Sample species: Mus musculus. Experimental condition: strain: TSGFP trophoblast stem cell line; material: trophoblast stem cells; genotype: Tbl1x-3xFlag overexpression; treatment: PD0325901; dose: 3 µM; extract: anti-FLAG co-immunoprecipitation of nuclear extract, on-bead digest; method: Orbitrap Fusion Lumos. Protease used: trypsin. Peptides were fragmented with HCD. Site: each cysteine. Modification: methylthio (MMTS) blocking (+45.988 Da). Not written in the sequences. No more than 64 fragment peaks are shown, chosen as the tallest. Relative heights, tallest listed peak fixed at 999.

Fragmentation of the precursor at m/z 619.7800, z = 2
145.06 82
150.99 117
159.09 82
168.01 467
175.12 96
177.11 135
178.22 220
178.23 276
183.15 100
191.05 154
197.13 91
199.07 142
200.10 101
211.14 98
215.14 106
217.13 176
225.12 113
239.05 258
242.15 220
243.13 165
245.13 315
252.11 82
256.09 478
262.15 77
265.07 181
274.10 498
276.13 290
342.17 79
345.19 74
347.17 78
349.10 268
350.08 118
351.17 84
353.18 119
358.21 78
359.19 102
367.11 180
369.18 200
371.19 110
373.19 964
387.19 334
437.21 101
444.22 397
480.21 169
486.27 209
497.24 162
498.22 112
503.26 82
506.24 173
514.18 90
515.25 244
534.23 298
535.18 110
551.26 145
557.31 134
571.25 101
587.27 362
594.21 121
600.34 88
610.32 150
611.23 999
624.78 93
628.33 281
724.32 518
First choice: GSELQLPFQAC (very strong)
Mass error: -1.4 ppm; Explained intensity: 72%; Bonds covered: 9 of 10; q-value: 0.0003; Protein: Pre-mRNA-processing-splicing factor 8 (Prpf8, Q99PV0); Species: Mus musculus; Neutral mass: 1237.545 Da; Order not shown by the fragments: G1-S2
Fragment ions: y_5 at 611.23 | internal-PFQ at 373.19 | y_6 at 724.32 | b_3 at 274.10 | b_3-H2O at 256.09 | y_1 at 168.01 | internal-PFQA at 444.22 | b_4 at 387.19 | internal-PF at 245.13 | internal-FQ at 276.13 | b_6 at 628.33 | y_3-H2O at 349.10 | y_2 at 239.05 | b_5 at 515.25 | internal-LQ at 242.15 | internal-QLPF at 486.27 | b_4-H2O at 369.18 | y_3 at 367.11 | internal-PF-CO at 217.13 | internal-EL at 243.13 | b_5-H2O at 497.24 | b_6-H2O at 610.32 | y_5-NH3 at 594.21 | internal-ELQ-H2O at 353.18 | y_3-NH3 at 350.08 | internal-EL-H2O at 225.12 | b_5-NH3 at 498.22 | internal-ELQ at 371.19 | internal-EL-CO at 215.14 | a_4 at 359.19 | internal-QA at 200.10 | internal-LP-CO at 183.15 | internal-LP at 211.14 | y_4 at 514.18 | a_6 at 600.34 | b_2 at 145.06 | internal-FQA at 347.17 | internal-LPF at 358.21